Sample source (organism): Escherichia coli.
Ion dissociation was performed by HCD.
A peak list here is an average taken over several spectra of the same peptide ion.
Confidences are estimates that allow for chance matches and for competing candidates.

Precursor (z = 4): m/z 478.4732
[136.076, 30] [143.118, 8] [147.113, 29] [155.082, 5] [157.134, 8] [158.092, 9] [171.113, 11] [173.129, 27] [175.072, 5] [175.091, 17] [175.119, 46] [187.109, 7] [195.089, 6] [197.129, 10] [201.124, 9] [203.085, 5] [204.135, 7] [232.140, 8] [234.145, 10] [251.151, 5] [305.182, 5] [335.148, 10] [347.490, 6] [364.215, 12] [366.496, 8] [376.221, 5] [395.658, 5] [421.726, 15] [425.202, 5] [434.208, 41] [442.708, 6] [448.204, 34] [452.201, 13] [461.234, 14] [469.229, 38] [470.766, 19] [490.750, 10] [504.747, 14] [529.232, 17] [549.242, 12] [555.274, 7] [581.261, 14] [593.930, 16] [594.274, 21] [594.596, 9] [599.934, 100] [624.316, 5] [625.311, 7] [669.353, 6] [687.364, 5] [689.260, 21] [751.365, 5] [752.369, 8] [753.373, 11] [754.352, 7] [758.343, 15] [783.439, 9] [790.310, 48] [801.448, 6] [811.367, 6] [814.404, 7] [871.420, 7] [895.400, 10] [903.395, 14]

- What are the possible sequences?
  IGDRVSGEGHITC[+57.0215]GHC[+57.0215]R (99%)

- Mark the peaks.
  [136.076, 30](n/a) [143.118, 8](a2) [147.113, 29](n/a) [155.082, 5](n/a) [157.134, 8](n/a) [158.092, 9](y1-NH3) [171.113, 11](b2) [173.129, 27](n/a) [175.072, 5](n/a) [175.091, 17](n/a) [175.119, 46](y1) [187.109, 7](n/a) [195.089, 6](n/a) [197.129, 10](n/a) [201.124, 9](n/a) [203.085, 5](n/a) [204.135, 7](n/a) [232.140, 8](n/a) [234.145, 10](n/a) [251.151, 5](n/a) [305.182, 5](n/a) [335.148, 10](y2) [347.490, 6](y8^3+) [364.215, 12](n/a) [366.496, 8](y9^3+) [376.221, 5](n/a) [395.658, 5](y6^2+) [421.726, 15](n/a) [425.202, 5](n/a) [434.208, 41](n/a) [442.708, 6](n/a) [448.204, 34](n/a) [452.201, 13](y7^2+) [461.234, 14](n/a) [469.229, 38](n/a) [470.766, 19](n/a) [490.750, 10](n/a) [504.747, 14](b10^2+) [529.232, 17](y4) [549.242, 12](y9^2+) [555.274, 7](n/a) [581.261, 14](n/a) [593.930, 16](n/a) [594.274, 21](n/a) [594.596, 9](n/a) [599.934, 100](y16^3+) [624.316, 5](n/a) [625.311, 7](n/a) [669.353, 6](n/a) [687.364, 5](n/a) [689.260, 21](y5) [751.365, 5](n/a) [752.369, 8](n/a) [753.373, 11](n/a) [754.352, 7](n/a) [758.343, 15](n/a) [783.439, 9](n/a) [790.310, 48](y6) [801.448, 6](n/a) [811.367, 6](n/a) [814.404, 7](b8) [871.420, 7](b9) [895.400, 10](n/a) [903.395, 14](y7)

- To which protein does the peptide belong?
  L-threonine 3-dehydrogenase (tdh, P07913), residues 81 to 97.

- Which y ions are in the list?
  y1, y2, y4, y5, y6, y7, y8, y9 and y16.